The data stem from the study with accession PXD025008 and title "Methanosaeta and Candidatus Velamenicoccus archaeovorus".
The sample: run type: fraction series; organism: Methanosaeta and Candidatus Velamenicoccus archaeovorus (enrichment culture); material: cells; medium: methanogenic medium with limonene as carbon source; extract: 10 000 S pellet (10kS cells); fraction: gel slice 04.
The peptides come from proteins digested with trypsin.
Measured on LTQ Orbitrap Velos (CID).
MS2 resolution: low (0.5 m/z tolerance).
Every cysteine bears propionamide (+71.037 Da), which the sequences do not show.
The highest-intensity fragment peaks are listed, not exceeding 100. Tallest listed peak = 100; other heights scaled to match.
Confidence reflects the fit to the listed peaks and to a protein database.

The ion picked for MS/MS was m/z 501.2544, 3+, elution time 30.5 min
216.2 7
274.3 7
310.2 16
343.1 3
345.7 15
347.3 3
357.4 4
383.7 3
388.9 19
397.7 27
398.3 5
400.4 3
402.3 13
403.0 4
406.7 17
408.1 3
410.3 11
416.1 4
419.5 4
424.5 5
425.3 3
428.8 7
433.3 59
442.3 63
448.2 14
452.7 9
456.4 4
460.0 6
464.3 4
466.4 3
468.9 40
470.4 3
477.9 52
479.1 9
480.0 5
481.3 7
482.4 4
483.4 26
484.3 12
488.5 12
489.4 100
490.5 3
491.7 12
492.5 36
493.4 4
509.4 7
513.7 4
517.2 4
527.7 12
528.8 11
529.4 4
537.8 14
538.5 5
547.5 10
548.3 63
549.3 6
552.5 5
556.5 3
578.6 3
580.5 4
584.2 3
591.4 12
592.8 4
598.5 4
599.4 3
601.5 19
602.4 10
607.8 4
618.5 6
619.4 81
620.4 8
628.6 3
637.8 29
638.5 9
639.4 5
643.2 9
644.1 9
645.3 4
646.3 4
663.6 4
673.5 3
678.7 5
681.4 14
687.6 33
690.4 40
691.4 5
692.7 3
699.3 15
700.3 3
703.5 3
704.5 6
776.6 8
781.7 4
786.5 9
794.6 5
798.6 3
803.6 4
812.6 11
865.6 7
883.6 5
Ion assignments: 345.7 y7^2 | 402.3 y8^2 | 406.7 b8^2 | 410.3 b4-18 | 433.3 y4 | 442.3 b9^2 | 468.9 b10-18^2 | 477.9 b10^2 | 488.5 y10^2 | 509.4 b5-18 | 537.8 y11^2 | 548.3 y5 | 549.3 y5 M+1 | 598.5 b6 | 619.4 y6 | 620.4 y6 M+1 | 637.8 y13^2 | 681.4 b7-18 | 690.4 y7 | 691.4 y7 M+1 | 812.6 b8 | 883.6 b9
Possible peptides: {"EVAQVATIAAN[+0.9840]GDNK": "95%"}
Mods: deamidation on N11
Molecular formula: C62H104N18O25
Explained intensity: 46%
Observed mass: 1500.741 Da
Order not shown by the fragments: E1-V2, A3-Q4, G12-K15